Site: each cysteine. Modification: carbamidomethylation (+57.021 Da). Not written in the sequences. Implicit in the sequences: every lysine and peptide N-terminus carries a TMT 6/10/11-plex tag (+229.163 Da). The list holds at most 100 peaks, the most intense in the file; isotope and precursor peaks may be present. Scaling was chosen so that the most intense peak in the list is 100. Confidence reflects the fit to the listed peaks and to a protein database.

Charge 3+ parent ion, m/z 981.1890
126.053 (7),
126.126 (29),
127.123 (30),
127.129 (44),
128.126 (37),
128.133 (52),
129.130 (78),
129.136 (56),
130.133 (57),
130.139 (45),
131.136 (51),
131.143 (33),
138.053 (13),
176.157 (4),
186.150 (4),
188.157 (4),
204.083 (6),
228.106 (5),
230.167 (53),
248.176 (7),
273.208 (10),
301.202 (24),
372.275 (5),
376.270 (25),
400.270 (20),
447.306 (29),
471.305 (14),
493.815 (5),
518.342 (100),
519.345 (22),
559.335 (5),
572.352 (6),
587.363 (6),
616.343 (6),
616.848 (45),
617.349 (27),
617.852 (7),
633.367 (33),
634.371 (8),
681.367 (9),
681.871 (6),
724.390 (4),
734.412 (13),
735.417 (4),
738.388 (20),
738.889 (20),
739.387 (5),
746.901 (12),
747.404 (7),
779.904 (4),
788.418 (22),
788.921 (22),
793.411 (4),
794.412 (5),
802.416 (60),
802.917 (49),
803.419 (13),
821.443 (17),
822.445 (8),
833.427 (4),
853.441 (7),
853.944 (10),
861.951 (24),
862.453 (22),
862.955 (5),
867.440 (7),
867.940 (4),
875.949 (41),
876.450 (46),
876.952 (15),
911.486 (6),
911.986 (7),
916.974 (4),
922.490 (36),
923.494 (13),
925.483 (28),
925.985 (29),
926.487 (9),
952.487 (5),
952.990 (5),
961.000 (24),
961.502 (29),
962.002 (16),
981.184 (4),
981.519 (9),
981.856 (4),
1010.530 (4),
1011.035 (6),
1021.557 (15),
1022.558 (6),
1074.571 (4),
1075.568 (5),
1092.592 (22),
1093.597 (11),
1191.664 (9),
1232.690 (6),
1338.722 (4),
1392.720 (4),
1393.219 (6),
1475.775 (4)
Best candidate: AVATGKMDENQFVAVTSTN[+0.9840]AAK
Chance of being right: 0.99
PTMs: deamidation on N19
Molecular formula: C119[13C]12H216N29[15N]3O41S
Mass error: -13.0 ppm
Matched intensity: 88%
Residues the ladder does not order: G5-K6
Peaks accounted for: 376.27 y1, 447.31 y2, 518.34 y3, 633.37 y4, 734.41 y5, 821.44 y6, 922.49 y7, 1021.56 y8, 1092.59 y9, 1191.66 y10, 1338.72 y11, 301.20 b1, 400.27 b2, 471.31 b3, 572.35 b4, 493.82 b6^2, 559.34 b7^2, 1232.69 b8, 616.85 b8^2, 681.37 b9^2, 1475.78 b10, 738.39 b10^2, 802.42 b11^2, 875.95 b12^2, 925.48 b13^2, 961.00 b14^2, 1010.53 b15^2, 616.34 y4-NH3, 1075.57 y9-NH3, 793.41 b11-H2O^2, 867.44 b12-NH3^2, 916.97 b13-NH3^2, 952.49 b14-NH3^2, 273.21 a1, 372.28 a2, 981.18 p^3, 587.36 ATGK internal, 230.17 cleaved tag, 126.13 tag reporter, 127.12 tag reporter, 127.13 tag reporter, 128.13 tag reporter, 128.13 tag reporter, 129.13 tag reporter, 129.14 tag reporter, 130.13 tag reporter, 130.14 tag reporter, 131.14 tag reporter, 131.14 tag reporter, 519.35 y3 13C, 617.35 b8^2 13C, 617.85 b8^2 13C2, 634.37 y4 13C, 681.87 b9^2 13C, 735.42 y5 13C, 738.89 b10^2 13C, 739.39 b10^2 13C2, 802.92 b11^2 13C, 803.42 b11^2 13C2, 822.45 y6 13C, 867.94 b12-NH3^2 13C, 876.45 b12^2 13C, 876.95 b12^2 13C2, 923.49 y7 13C, 925.99 b13^2 13C, 926.49 b13^2 13C2, 952.99 b14-NH3^2 13C, 961.50 b14^2 13C, 962.00 b14^2 13C2, 981.52 p^3 13C, 981.86 p^3 13C2, 1011.04 b15^2 13C, 1022.56 y8 13C, 1093.60 y9 13C

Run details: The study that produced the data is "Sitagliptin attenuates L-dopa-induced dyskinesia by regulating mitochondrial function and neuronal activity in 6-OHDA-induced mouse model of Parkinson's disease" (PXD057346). Origin (species): Mus musculus. Recorded for this sample: run type: fraction series; material: striatum; mixed conditions: vehicle + L-dopa and sitagliptin + L-dopa; fraction: fraction 09. Enzyme used for proteolysis: trypsin. Instrument and fragmentation method: Orbitrap Exploris 240, HCD.